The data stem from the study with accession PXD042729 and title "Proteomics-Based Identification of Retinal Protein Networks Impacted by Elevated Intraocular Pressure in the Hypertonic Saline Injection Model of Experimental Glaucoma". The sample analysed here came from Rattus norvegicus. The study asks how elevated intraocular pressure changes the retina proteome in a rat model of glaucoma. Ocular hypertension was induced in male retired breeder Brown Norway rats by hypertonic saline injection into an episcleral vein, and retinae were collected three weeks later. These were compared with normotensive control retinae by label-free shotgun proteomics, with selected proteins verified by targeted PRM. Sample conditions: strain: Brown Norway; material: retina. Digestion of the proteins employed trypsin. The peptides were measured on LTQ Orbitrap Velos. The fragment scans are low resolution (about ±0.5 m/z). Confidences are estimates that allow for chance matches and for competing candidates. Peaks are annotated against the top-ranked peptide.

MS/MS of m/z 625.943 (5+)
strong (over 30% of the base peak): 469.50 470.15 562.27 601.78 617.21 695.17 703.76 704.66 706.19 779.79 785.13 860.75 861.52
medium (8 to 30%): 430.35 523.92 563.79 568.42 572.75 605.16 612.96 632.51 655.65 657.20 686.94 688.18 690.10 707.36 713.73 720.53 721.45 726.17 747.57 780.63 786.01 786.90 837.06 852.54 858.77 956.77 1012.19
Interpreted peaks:
b12^3: 523.92
b9^2: 562.27
y5: 632.51
y11^2: 655.65
b11^2: 703.76
y12^2: 706.19
y13^2: 779.79
b12^2: 785.13
b13^2: 858.77
y14^2: 860.75
Proposed sequence: FKAIHFIHQPWYFTTTYNVVKPFLK
P(correct): 0.90
Chemical formula: C157H221N35O33
Monoisotopic mass: 3124.6691 Da
Cleavages seen: 6 of 24
Protein: Retinaldehyde-binding protein 1 (Rlbp1, A6JC48)
Protein positions: 235-259
Protein's organism: Rattus norvegicus
Order not shown by the fragments: F1-Q9, P10-W11, T15-V20, K21-K25